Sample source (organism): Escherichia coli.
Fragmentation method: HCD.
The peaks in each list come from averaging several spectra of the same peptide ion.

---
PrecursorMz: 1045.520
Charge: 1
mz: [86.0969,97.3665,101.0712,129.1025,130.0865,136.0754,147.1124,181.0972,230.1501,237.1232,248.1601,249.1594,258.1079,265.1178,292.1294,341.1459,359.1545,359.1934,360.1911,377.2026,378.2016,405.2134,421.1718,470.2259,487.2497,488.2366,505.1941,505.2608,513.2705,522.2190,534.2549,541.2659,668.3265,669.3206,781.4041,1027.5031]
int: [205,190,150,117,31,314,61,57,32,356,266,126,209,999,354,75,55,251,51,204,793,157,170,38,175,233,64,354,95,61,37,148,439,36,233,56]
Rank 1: TYLYQETK
Probability correct: 0.99
Alternative assignments: none
Explained intensity: 93%; Bonds covered: 6 of 7; Order not shown by the fragments: T1-Y2
Annotated peaks: y1 147.1124, y2 248.1601, y3 377.2026, y4 505.2608, y5 668.3265, y6 781.4041, b2 265.1178, b3 378.2016, b4 541.2659, b5 669.3206, y1-H2O 129.1025, y2-H2O 230.1501, y3-H2O 359.1934, y4-H2O 487.2497, y4-NH3 488.2366, a2 237.1232, a4 513.2705, prec-H2O 1027.5031, internal QE 258.1079, internal YQ 292.1294, internal QET-H2O 341.1459, internal QET 359.1545, internal LYQ 405.2134, internal YQE 421.1718, internal YQET 522.2190, internal LYQE 534.2549, L/I immonium 86.0969, Q immonium 101.0712, Y immonium 136.0754, y3-H2O M+1 360.1911